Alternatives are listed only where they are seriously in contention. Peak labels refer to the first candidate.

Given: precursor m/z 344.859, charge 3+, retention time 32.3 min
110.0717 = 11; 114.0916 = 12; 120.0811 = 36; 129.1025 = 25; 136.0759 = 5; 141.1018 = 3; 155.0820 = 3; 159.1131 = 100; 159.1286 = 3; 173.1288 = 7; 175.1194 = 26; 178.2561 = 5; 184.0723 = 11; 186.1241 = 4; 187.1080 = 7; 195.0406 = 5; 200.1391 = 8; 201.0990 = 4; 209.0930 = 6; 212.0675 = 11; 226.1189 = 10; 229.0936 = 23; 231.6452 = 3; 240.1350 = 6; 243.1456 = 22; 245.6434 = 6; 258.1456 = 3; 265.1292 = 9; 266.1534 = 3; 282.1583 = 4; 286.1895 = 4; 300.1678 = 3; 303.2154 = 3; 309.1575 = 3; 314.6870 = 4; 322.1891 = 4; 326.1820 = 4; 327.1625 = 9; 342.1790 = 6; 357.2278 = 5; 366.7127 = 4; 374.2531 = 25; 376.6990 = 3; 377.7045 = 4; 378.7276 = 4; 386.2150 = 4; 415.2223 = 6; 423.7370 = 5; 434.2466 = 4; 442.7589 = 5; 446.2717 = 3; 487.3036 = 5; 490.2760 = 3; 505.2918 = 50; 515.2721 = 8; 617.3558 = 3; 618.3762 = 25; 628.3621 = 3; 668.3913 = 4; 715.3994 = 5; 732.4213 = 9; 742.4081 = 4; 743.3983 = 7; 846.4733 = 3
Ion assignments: 175.1194 [y1], 303.2154 [y2], 374.2531 [y3], 505.2918 [y4], 618.3762 [y5], 732.4213 [y6], 366.7127 [y6^2], 846.4733 [y7], 423.7370 [y7^2], 187.1080 [b2], 286.1895 [y2-NH3], 357.2278 [y3-NH3], 715.3994 [y6-NH3], 415.2223 [y7-NH3^2], 159.1131 [a2], 200.1391 [internal AK], 201.0990 [internal NN-CO], 229.0936 [internal NN], 342.1790 [internal NNL]
Leading candidate: SVNNLMAKR - firm
PTMs: none | Formula: C42H77N15O13S | Monoisotopic mass: 1031.5546 Da | Matched intensity: 51% | Bonds covered: 7 of 8 | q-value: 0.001 | From protein: Mediator of RNA polymerase II transcription subunit 24 (MED24, O75448) | Organism: Homo sapiens | Precursor neutral mass: 1031.555 Da

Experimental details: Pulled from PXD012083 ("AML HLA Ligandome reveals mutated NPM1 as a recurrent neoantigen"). The sample was taken from Homo sapiens. Enzyme field: none; sample not digested. Fragmentation mode: HCD.